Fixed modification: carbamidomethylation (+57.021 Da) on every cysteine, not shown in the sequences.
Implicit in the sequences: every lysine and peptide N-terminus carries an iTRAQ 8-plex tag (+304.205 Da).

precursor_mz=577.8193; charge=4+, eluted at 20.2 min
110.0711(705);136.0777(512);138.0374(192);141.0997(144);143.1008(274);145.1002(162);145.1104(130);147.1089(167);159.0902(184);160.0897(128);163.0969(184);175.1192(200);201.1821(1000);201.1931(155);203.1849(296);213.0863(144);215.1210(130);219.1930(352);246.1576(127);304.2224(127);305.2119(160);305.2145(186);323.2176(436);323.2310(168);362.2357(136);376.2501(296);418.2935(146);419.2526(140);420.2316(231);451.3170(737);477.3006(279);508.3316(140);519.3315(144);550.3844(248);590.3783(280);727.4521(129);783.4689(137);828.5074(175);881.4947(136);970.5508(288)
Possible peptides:
* TALHTAAMTNDVDLVK | 90%
Chemical formula: C86[13C]14H170N26[15N]2O31S; Calculated mass: 2307.2718 Da; Cleavages seen: 6 of 15; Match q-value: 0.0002; Neutral mass: 2307.248 Da; Order taken from the database: T1-A2, T5-A7, M8-L14
Assigned peaks: 110.07: imm H; 305.21: tag ion; 451.32: y1; 477.30: b2; 550.38: y2; 590.38: b3; 727.45: b4; 970.55: b7

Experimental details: Species sampled: Arachis hypogaea. Conditions of this sample: run type: fraction series; material: shell; extract: high-pH reversed-phase peptide fraction; itraq channels: mixed treatment conditions. The protein sample was treated with trypsin for digestion. MS/MS acquired on TripleTOF 5600.